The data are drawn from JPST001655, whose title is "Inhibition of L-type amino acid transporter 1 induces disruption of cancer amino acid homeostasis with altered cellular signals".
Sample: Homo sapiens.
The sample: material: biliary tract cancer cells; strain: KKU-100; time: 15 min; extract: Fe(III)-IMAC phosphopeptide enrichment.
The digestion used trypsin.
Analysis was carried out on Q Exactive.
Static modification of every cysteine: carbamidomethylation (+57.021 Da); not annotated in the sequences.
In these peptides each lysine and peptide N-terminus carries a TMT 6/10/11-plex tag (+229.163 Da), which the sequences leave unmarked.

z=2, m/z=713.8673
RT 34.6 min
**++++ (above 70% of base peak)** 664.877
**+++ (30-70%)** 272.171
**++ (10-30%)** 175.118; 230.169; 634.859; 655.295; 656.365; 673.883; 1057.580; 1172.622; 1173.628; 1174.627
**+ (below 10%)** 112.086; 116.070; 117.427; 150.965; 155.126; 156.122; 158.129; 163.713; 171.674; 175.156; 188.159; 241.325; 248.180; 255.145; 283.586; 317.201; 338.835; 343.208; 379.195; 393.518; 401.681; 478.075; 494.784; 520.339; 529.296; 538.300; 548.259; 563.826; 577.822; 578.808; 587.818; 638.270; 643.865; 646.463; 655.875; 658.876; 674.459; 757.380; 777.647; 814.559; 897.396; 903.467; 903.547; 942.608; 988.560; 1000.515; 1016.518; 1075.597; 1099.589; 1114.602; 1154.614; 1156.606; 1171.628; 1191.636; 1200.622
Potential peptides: {"SKPCGS[Phospho]PR": "99%"}
Elemental formula: C51[13C]8H102N15[15N]2O19PS
Explained intensity: 52%
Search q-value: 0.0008
Protein: Unconventional myosin-IXb (MYO9B, Q13459)
Protein's organism: Homo sapiens
Neutral mass: 1425.720 Da
Peak identities:
664.877: precursor-H3PO4^2+
272.171: y2
230.169: cleaved tag
175.118: y1
1057.580: b6-H3PO4
655.295: y6-H3PO4
674.459: b2
577.822: b7-H3PO4^2+
646.463: a2
317.201: b1
255.145: y2-NH3
988.560: b5
529.296: b6-H3PO4^2+
494.784: b5^2+
112.086: Imm-R-NH3